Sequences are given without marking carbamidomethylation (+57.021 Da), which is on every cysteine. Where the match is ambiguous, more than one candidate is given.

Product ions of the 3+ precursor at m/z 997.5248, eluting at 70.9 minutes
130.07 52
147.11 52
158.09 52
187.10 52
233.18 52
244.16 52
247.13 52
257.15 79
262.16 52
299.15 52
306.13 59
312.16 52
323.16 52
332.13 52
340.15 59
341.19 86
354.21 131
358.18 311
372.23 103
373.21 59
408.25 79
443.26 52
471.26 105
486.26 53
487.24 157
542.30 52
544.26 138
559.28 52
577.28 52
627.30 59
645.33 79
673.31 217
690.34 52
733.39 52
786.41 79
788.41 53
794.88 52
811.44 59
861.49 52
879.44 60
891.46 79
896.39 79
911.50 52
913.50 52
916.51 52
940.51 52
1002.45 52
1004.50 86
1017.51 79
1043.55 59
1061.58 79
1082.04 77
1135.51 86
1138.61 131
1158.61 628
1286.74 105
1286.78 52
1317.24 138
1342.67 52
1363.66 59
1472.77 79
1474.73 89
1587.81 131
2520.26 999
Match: TAGQLPFLEGEIFDSVKPGLSAFVDQPK
Posterior probability: 0.90
Other possibilities: none in contention
Mods: none
Theoretical neutral mass: 2989.5437 Da
Protein match: Ectonucleoside triphosphate diphosphohydrolase 5 (Entpd5, Q9WUZ9)
Neutral mass: 2989.553 Da
Order taken from the database: T1-Q4, P6-F7, G10-F13, D14-K17, P18-L20, S21-A22, F23-V24
Explained peaks: 147.11 [y1], 244.16 [y2], 372.23 [y3], 487.24 [y4], 733.39 [y6], 891.46 [y8], 1158.61 [y11], 1587.81 [y15], 1017.51 [y19++], 1082.04 [y20++], 1138.61 [y21++], 2520.26 [y23], 358.18 [b4], 471.26 [b5], 786.41 [y7-H2O], 1043.55 [y10-H2O], 811.44 [b8-NH3], 443.26 [a5], 673.31 [internal PFLEGE]

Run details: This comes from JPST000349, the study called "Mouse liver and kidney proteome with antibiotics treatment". Sample from Mus musculus. Protein cleavage by trypsin. For these measurements the instrument was TripleTOF 5600.